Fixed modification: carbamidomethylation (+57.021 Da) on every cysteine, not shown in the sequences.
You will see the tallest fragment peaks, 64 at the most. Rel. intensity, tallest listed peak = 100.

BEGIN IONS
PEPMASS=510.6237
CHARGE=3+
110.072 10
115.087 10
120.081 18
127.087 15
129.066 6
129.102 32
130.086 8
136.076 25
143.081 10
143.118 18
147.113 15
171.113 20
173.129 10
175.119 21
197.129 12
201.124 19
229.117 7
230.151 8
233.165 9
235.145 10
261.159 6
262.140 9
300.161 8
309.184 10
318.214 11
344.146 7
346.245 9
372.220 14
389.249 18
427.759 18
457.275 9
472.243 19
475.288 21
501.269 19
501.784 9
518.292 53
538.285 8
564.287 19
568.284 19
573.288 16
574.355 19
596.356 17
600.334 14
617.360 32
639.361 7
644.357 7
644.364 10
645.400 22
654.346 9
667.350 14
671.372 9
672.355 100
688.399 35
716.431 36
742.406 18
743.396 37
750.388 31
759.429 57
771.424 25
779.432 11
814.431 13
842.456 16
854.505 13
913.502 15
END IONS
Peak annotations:
ion	m/z
int(AA-CO)	115.087
y(1)-H2O	129.102
y(1)-NH3	130.086
int(AA)	143.081
int(VA-CO)	143.118
y(1)	147.113
int(VA)	171.113
a(2)	173.129
b(2)	201.124
int(VE)	229.117
int(TK)	230.151
y(5)²⁺	309.184
y(2)	318.214
int(EDV)	344.146
y(3)-NH3	372.220
y(3)	389.249
int(KEDV)	472.243
y(4)-NH3	501.269
y(4)	518.292
b(5)	573.288
y(5)-NH3	600.334
y(5)	617.360
a(6)	644.364
b(6)-H2O	654.346
y(6)-NH3	671.372
b(6)	672.355
y(6)	688.399
y(7)-NH3	742.406
y(7)	759.429
b(7)	771.424
b(8)	842.456
b(9)	913.502
Proposed peptide: VTKEDVVAAVEAK(+43.01)K
Reliability: 0.90
Mods: carbamylation on K13; Formula: C66H116N18O23; Precursor error: +2.1 ppm; Matched intensity: 58%; Bonds covered: 10 of 13; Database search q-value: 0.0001; Protein's organism: Pseudomonas aeruginosa; Observed mass: 1528.849 Da; Stretches of unproven order: V1-T2, K3-D5

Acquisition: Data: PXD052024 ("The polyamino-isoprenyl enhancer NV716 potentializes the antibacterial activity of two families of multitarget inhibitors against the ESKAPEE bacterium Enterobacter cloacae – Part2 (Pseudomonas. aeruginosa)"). Taxonomy: Pseudomonas aeruginosa BWHPSA046. Sample details: strain: PAO1; material: total cell lysate; extract: streptavidin enrichment of desthiobiotin-clicked proteins. The proteins underwent trypsin digestion. MS instrument: Q Exactive Plus. The peak lists were processed by MaxQuant, which moves fragments of known charge to their 1+ m/z.